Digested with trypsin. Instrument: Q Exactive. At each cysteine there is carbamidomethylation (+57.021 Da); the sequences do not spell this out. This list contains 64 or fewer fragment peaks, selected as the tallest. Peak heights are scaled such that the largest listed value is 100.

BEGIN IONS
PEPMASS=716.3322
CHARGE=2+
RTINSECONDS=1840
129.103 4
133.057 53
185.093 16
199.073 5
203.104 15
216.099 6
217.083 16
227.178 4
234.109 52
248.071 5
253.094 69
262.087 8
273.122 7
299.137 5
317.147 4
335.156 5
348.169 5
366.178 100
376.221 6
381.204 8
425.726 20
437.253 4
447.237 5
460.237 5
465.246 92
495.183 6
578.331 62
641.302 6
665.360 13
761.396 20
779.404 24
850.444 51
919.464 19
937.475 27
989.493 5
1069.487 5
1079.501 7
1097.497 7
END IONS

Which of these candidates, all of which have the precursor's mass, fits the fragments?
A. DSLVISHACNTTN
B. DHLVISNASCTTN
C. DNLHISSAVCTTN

B

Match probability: 0.99
Fragment ions:
185.093 internal TT-H2O
203.104 internal TT
216.099 y2-H2O
217.083 y2-NH3
234.109 y2
248.071 internal SC
253.094 b2
262.087 internal CT
273.122 internal SNA
317.147 y3-H2O
335.156 y3
348.169 b3-H2O
366.178 b3
381.204 b7-H2O^2+
425.726 b8^2+
437.253 a4
447.237 b4-H2O
460.237 b9-H2O^2+
465.246 b4
495.183 y4
578.331 b5
641.302 b12-H2O^2+
665.360 b6
761.396 b7-H2O
779.404 b7
850.444 b8
919.464 b9-H2O
937.475 b9
1079.501 b10-H2O
1097.497 b10